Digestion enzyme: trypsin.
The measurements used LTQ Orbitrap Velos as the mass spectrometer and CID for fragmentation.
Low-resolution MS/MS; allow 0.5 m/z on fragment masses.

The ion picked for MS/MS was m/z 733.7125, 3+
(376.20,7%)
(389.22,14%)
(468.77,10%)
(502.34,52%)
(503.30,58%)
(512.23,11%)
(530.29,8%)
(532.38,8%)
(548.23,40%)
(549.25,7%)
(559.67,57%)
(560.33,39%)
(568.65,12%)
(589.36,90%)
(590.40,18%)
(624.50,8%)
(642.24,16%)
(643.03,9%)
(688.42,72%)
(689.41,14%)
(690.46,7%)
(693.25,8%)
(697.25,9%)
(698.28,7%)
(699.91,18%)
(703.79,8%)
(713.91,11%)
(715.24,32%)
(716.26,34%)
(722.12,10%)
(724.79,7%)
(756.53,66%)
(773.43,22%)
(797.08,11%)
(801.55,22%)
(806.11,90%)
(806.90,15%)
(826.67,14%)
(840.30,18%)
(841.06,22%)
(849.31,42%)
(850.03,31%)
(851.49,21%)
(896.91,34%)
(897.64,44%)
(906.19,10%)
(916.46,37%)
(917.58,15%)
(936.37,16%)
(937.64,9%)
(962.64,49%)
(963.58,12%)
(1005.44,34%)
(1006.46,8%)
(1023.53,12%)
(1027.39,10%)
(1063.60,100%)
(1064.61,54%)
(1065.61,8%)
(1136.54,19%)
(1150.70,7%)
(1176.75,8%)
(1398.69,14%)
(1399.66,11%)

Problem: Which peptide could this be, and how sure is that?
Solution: M(+15.99)IDATPQYSIFDIVSILEK
P(correct): 0.99

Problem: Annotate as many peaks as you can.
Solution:
- 376.20: b3
- 389.22: y3
- 468.77: b8^2+
- 502.34: y4
- 503.30: b9-18^2+
- 512.23: b9^2+
- 530.29: b5-18
- 532.38: y9^2+
- 548.23: b5
- 549.25: b5 M+1
- 559.67: b10-18^2+
- 568.65: b10^2+
- 589.36: y5
- 590.40: y5 M+1
- 642.24: b11^2+
- 688.42: y6
- 689.41: y6 M+1
- 699.91: b12^2+
- 713.91: y12^2+
- 756.53: b13^2+
- 773.43: b7
- 797.08: b14-18^2+
- 801.55: y7
- 806.11: b14^2+
- 826.67: y14^2+
- 849.31: b15^2+
- 896.91: b16-18^2+
- 906.19: b16^2+
- 916.46: y8
- 917.58: y8 M+1
- 936.37: b8
- 962.64: b17^2+
- 1005.44: b9-18
- 1006.46: b9-18 M+1
- 1023.53: b9
- 1027.39: b18^2+
- 1063.60: y9
- 1064.61: y9 M+1
- 1136.54: b10
- 1176.75: y10
- 1398.69: b12
- 1399.66: b12 M+1

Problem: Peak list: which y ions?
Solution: y3, y4, y5, y6, y7, y8, y9, y10, y12 and y14.